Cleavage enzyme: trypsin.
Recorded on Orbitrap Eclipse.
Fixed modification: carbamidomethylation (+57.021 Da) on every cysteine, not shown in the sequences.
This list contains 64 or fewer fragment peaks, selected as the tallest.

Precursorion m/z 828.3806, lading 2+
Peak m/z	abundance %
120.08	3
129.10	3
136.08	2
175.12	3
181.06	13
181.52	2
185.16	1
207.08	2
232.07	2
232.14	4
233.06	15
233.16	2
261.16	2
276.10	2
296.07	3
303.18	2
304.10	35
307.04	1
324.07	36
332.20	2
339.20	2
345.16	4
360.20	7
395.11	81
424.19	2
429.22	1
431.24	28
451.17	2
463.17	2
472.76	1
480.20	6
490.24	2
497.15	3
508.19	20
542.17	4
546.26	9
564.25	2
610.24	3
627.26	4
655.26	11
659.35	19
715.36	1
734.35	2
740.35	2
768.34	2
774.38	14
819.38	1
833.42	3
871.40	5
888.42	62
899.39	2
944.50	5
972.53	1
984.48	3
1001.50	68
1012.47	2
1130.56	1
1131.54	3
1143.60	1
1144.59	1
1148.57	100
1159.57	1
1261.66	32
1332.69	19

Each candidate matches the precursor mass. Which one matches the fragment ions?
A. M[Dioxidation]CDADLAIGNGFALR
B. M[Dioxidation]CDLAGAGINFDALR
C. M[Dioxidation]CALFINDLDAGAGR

Pick C, M[Dioxidation]CALFINDLDAGAGR.

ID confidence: very likely
Peak identities: 120.08 = imm(F), 175.12 = y1, 232.07 = internal CA, 232.14 = y2, 233.16 = internal LF-CO, 261.16 = internal LF, 296.07 = a2, 303.18 = y3, 324.07 = b2, 332.20 = internal ALF, 345.16 = internal CAL, 360.20 = y4, 395.11 = b3, 431.24 = y5, 480.20 = a4, 508.19 = b4, 546.26 = y6, 627.26 = a5, 655.26 = b5, 659.35 = y7, 740.35 = a6, 768.34 = b6, 774.38 = y8, 871.40 = y9-NH3, 888.42 = y9, 984.48 = y10-NH3, 1001.50 = y10, 1130.56 = y11-H2O, 1131.54 = y11-NH3, 1148.57 = y11, 1261.66 = y12, 1332.69 = y13